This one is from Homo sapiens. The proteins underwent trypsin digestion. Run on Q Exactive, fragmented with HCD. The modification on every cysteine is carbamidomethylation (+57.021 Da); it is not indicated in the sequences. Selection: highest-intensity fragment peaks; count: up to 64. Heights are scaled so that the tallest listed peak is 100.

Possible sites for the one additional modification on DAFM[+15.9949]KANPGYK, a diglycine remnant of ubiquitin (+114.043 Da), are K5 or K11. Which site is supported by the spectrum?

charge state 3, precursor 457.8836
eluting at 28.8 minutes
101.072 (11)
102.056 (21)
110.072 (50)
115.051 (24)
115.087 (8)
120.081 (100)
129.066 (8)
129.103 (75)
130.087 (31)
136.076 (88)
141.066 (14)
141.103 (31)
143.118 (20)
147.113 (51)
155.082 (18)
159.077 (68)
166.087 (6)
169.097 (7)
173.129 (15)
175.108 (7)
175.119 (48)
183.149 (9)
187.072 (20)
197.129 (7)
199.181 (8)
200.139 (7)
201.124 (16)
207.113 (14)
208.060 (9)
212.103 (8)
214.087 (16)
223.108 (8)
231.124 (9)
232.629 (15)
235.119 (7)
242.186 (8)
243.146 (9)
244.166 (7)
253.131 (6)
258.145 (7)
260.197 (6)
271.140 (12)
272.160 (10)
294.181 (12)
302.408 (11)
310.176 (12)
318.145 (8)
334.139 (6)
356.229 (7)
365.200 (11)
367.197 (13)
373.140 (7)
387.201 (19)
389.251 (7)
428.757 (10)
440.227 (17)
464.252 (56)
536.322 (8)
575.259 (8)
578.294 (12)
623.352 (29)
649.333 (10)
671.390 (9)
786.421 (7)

The modification lies on K5, hence DAFM[+15.9949]K[+114.0429]ANPGYK. K5 fits y1 at 147.113, y4^2 at 232.629 and y4 at 464.252; the alternative, K11, fails to.

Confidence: firm, 99%
Assigned peaks: y1 +K at 147.11 | y2 +Y at 310.18 | y3 +G at 367.20 | y4 +P at 464.25 | y4^2 at 232.63 | y5 +N at 578.29 | y6 +A at 649.33 | b2 +DA at 187.07 | b3 +F at 334.14 | y1-H2O at 129.10 | y1-NH3 at 130.09 | a2 at 159.08 | internal PG at 155.08 | internal NP at 212.10 | internal PGY at 318.15 | internal M[+15.9949]K[+114.0429]AN at 575.26 | imm F at 120.08 | imm Y at 136.08